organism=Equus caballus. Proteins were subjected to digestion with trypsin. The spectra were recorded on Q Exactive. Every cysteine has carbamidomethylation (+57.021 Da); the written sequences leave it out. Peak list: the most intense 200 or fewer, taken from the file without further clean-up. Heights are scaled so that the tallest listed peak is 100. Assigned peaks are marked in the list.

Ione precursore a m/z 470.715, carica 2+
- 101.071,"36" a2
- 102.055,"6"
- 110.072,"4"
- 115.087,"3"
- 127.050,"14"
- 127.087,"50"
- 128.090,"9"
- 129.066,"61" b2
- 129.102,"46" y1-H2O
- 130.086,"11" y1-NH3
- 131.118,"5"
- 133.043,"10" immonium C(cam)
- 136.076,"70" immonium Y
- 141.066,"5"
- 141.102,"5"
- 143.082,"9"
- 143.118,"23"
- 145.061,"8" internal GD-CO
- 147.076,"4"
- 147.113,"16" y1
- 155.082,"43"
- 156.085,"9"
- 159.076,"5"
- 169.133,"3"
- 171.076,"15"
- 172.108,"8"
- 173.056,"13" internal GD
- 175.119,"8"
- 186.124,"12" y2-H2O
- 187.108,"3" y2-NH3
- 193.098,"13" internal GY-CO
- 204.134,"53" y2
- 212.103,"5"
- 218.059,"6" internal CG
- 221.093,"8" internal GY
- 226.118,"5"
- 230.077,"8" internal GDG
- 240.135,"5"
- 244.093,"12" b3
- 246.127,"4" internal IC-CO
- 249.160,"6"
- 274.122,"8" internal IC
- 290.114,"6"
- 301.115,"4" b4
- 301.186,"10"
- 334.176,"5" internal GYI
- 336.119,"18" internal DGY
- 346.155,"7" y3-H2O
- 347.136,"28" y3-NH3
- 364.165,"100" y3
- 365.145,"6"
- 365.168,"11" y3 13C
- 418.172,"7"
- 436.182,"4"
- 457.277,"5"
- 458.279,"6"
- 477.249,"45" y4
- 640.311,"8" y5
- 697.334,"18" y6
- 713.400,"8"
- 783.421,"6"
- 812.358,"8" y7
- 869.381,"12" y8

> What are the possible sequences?
AGDGYICGK
How sure: high, 99%
Lower-ranked matches: none in contention